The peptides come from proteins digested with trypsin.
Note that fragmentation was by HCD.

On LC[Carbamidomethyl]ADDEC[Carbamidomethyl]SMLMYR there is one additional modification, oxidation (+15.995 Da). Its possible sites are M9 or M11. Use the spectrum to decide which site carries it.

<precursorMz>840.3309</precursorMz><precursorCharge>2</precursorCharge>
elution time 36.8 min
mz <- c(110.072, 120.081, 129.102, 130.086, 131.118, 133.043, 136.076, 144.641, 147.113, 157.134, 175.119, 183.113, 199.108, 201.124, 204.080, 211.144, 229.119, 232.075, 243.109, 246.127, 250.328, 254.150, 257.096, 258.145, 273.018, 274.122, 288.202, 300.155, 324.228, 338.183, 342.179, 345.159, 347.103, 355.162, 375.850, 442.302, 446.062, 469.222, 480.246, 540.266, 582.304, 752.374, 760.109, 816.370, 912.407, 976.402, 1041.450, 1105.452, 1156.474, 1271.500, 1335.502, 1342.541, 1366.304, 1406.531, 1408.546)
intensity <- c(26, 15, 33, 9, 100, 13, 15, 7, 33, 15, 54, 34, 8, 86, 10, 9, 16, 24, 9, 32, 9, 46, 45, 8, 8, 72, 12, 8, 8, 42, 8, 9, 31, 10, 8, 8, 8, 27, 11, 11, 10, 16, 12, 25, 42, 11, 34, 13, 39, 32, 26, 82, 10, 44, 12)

The position is M9, as in LC[Carbamidomethyl]ADDEC[Carbamidomethyl]SM[Oxidation]LMYR. The assignment to M9 agrees with y3 at 469.222 and y4 at 582.304, while the assignment to M11 does not.

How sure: firm
Annotation: 1342.541 -> y11-CH4SO, 274.122 -> b2, 175.119 -> y1, 1406.531 -> y11, 338.183 -> y2, 912.407 -> y7-CH4SO, 1156.474 -> y9-CH4SO, 1041.450 -> y8-CH4SO, 246.127 -> a2, 1271.500 -> y10-CH4SO, 347.103 -> int C[Carbamidomethyl]AD, 469.222 -> y3, 1335.502 -> y10, 816.370 -> y6, 752.374 -> y6-CH4SO, 136.076 -> imm Y, 1105.452 -> y8, 133.043 -> imm C(cam), 976.402 -> y7, 582.304 -> y4, 345.159 -> b3